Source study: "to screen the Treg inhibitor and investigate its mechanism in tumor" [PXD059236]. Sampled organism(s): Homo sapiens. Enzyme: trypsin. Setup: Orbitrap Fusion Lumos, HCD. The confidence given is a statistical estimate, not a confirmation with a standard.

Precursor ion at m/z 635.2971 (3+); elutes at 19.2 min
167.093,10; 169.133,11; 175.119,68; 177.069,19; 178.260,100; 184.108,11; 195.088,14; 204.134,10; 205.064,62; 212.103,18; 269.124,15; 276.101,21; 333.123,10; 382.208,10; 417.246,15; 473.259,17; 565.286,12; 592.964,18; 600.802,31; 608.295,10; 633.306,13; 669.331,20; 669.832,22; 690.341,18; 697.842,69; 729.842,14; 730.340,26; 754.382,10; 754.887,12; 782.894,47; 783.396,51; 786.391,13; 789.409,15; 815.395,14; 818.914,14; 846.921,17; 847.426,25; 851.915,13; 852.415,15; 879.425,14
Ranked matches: {"M(ox)GAGLGHGM(ox)DRVGSEIER": 0.99}
Elemental formula: C75H126N26O28S2
Backbone bonds with an ion: 9 of 17
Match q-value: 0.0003
Species: Homo sapiens
Residues whose order the peaks leave open: M1-G2, G6-D10, G13-E15, I16-E17
Fragment ions:
167.093,10 <?>; 169.133,11 <?>; 175.119,68 <y(1)>; 177.069,19 <a(2)>; 178.260,100 <?>; 184.108,11 <?>; 195.088,14 <?>; 204.134,10 <?>; 205.064,62 <b(2)>; 212.103,18 <b(3)-CH4SO>; 269.124,15 <b(4)-CH4SO>; 276.101,21 <b(3)>; 333.123,10 <b(4)>; 382.208,10 <b(5)-CH4SO>; 417.246,15 <y(3)>; 473.259,17 <y(8)²⁺>; 565.286,12 <?>; 592.964,18 <?>; 600.802,31 <?>; 608.295,10 <?>; 633.306,13 <b(8)-CH4SO>; 669.331,20 <?>; 669.832,22 <?>; 690.341,18 <y(6)>; 697.842,69 <y(13)-CH4SO²⁺>; 729.842,14 <y(13)²⁺>; 730.340,26 <?>; 754.382,10 <?>; 754.887,12 <?>; 782.894,47 <?>; 783.396,51 <?>; 786.391,13 <?>; 789.409,15 <y(7)>; 815.395,14 <?>; 818.914,14 <?>; 846.921,17 <?>; 847.426,25 <?>; 851.915,13 <?>; 852.415,15 <?>; 879.425,14 <?>